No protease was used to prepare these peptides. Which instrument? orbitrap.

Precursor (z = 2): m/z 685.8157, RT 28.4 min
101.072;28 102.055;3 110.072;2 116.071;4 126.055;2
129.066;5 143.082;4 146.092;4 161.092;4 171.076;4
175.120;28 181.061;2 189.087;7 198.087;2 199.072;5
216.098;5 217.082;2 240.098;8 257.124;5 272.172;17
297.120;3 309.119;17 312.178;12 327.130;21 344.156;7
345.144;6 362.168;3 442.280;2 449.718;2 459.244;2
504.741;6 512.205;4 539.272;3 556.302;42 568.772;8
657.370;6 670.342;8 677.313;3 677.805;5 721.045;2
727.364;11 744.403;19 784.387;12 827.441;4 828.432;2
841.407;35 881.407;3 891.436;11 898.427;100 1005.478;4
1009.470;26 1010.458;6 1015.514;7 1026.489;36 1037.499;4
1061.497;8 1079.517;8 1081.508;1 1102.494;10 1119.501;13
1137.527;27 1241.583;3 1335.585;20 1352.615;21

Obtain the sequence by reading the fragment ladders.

Given a precursor m/z of 685.8157 and a charge of 2+, the neutral mass equals 1369.617 Da.

Series: y; read from: C-terminus; start: water plus a proton (19.018):
y1 175.120: +156.102 = R
y2 312.178: +137.058 = H
y3 459.244: +147.066 = F
y4 556.302: +97.058 = P
y5 670.342: +114.040 = N
y6 727.364: +57.022 = G
y7 784.387: +57.023 = G
y8 841.407: +57.020 = G
y9 898.427: +57.020 = G
y10 1026.489: +128.062 = Q
y12 1241.583: +215.094 = a gap (could be N + T, or Q + S, in either order)
Going from the last y ion to the whole peptide (MH+): 129.04 = E

From the N-terminus, the b series, with one proton (1.007) as its origin:
b2 217.082: +216.075 = a gap (could be C + L/I, or D + T, or E + S, in either order)
b3 345.144: +128.062 = Q

Across the two ladders, b 217.082 to the complement of y 1241.583: 87.03 = S

The matching sequence is ESQQGGGGNPFHR, which has a calculated mass of 1369.612 Da.

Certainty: confident
Assigned peaks: 175.120 [y(1)+] | 312.178 [y(2)+] | 459.244 [y(3)+] | 556.302 [y(4)+] | 670.342 [y(5)+] | 727.364 [y(6)+] | 784.387 [y(7)+] | 841.407 [y(8)+] | 898.427 [y(9)+] | 449.718 [y(9)++] | 1026.489 [y(10)+] | 1241.583 [y(12)+] | 217.082 [b(2)+] | 345.144 [b(3)+] | 539.272 [y(4)-NH3+] | 881.407 [y(9)-NH3+] | 1009.470 [y(10)-NH3+] | 1137.527 [y(11)-NH3+] | 199.072 [b(2)-H2O+] | 327.130 [b(3)-H2O+] | 102.055 [a(1)+] | 189.087 [a(2)+] | 198.087 [int(SQ-H2O)] | 216.098 [int(SQ)] | 257.124 [int(QQ)] | 344.156 [int(SQQ)] | 101.072 [imm. Q] | 110.072 [imm. H]